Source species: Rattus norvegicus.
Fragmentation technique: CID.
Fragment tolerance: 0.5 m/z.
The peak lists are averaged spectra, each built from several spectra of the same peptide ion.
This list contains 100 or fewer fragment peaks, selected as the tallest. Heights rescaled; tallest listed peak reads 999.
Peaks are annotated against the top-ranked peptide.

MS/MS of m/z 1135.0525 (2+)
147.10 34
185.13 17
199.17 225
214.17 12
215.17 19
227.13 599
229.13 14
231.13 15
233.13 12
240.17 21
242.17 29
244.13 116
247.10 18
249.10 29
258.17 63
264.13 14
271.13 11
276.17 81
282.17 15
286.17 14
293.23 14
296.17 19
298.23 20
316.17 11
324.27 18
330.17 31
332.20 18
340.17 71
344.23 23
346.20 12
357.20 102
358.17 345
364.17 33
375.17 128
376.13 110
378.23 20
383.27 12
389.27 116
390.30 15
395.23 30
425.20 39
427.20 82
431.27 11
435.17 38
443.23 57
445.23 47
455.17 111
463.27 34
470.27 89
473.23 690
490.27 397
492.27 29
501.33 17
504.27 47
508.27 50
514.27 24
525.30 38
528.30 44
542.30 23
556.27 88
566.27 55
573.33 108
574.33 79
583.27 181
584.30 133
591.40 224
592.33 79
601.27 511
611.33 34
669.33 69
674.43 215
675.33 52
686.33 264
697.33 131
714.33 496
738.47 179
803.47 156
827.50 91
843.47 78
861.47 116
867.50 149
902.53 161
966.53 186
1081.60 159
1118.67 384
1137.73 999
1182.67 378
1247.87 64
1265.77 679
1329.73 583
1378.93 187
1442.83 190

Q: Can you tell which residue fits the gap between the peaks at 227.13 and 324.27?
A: Observed 97.14, residue mass 97.05, matched to proline (P).

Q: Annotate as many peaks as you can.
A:
147.10  y1
276.17  y2
389.27  y3
490.27  y4
591.40  y5
738.47  y6
867.50  y7
966.53  y8
1081.60  y9
1182.67  y10
1329.73  y11
1442.83  y12
843.47  y14(2+)
227.13  b2
324.27  b3
827.50  b7
258.17  y2-H2O
573.33  y5-H2O
566.27  b5-H2O
199.17  a2
390.30  y3 M+1
592.33  y5 M+1

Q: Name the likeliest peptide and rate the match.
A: LIPEMDQIFTDVEM[Oxidation]TTLEK
Confidence: 0.99
Could also be: -